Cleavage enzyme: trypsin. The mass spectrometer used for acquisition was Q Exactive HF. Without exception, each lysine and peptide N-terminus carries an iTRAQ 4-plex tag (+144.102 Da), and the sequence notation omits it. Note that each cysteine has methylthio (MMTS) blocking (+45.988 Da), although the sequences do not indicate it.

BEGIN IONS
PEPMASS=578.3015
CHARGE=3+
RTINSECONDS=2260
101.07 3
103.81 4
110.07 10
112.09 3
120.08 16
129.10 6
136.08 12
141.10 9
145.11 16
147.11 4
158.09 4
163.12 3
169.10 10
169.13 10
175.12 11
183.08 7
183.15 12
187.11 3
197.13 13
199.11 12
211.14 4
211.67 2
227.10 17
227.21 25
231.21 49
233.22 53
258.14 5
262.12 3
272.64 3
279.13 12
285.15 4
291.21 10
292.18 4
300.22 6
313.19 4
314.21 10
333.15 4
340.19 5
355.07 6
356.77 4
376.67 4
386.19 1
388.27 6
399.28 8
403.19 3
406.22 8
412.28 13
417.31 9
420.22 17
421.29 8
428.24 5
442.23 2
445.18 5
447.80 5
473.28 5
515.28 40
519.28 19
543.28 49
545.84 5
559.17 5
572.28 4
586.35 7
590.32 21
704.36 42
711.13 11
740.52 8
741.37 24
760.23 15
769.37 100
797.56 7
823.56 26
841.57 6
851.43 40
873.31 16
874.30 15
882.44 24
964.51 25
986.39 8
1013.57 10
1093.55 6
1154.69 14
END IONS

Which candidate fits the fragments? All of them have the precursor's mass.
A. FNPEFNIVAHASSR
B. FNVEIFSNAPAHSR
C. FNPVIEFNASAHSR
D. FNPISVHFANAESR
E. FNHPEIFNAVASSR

E = FNHPEIFNAVASSR.

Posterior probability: 0.99
Peak labels:
769.37 → b5
543.28 → b3
704.36 → y7
515.28 → a3
851.43 → y8
964.51 → y9
741.37 → a5
882.44 → b6
590.32 → y6
519.28 → y5
227.10 → int PE
420.22 → y4
120.08 → Imm-F
145.11 → intact tag
199.11 → int PE-CO
175.12 → y1
110.07 → Imm-H
406.22 → b2
1093.55 → y10
340.19 → int PEI
258.14 → int VAS
376.67 → b5-NH3++
572.28 → b8++
285.15 → int NAV
333.15 → int FNA
292.18 → b1
158.09 → y1-NH3
262.12 → int FN
403.19 → y4-NH3
112.09 → Imm-R-NH3